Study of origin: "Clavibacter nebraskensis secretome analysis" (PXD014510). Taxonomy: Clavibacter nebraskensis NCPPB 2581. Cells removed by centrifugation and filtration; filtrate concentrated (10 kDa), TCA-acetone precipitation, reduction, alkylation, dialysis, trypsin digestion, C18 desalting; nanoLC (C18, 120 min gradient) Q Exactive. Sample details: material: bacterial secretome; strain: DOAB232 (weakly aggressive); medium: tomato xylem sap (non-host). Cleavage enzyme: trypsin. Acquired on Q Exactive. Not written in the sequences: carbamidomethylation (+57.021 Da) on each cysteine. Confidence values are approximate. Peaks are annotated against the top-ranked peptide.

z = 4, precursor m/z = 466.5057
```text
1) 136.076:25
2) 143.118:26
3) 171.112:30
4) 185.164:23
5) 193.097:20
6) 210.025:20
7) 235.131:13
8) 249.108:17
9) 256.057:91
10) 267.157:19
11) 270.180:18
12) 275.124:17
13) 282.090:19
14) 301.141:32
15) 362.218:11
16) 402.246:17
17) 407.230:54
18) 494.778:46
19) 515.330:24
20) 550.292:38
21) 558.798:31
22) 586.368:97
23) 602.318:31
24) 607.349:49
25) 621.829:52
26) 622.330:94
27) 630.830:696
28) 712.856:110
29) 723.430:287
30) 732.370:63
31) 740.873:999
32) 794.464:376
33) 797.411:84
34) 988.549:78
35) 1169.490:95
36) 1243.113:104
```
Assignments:
m/z 402.246: y3 +NLR
m/z 515.330: y4 +L
m/z 586.368: y5 +A
m/z 723.430: y6 +H
m/z 362.218: y6++
m/z 794.464: y7 +A
m/z 988.549: y9 +GH
m/z 494.778: y9++
m/z 558.798: y10++ +Q
m/z 602.318: y11++ +S
m/z 630.830: y12++ +G
m/z 740.873: y14++ +GY
m/z 797.411: y15++ +I
m/z 171.112: b2 +VA
m/z 270.180: b3 +V
m/z 550.292: y10-NH3++
m/z 621.829: y12-H2O++
m/z 622.330: y12-NH3++
m/z 732.370: y14-NH3++
m/z 143.118: a2
m/z 136.076: Y immonium
Proposed sequence: VAVIGYGSQGHAHALNLR
Conf.: firm, 99%
Could also be: -
Modifications: none
Molecular formula: C82H131N27O23
Theoretical neutral mass: 1861.9911 Da
Mass error: +1.4 ppm
Cleavages seen: 12 of 17
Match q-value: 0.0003
Protein match: Ketol-acid reductoisomerase (NADP(+)) (ilvC, A0AAI8ZHH5)
Species: Clavibacter nebraskensis
Measured neutral mass: 1861.994 Da
Residues whose order the peaks leave open: V1-A2, G5-Y6, G10-H11, N16-R18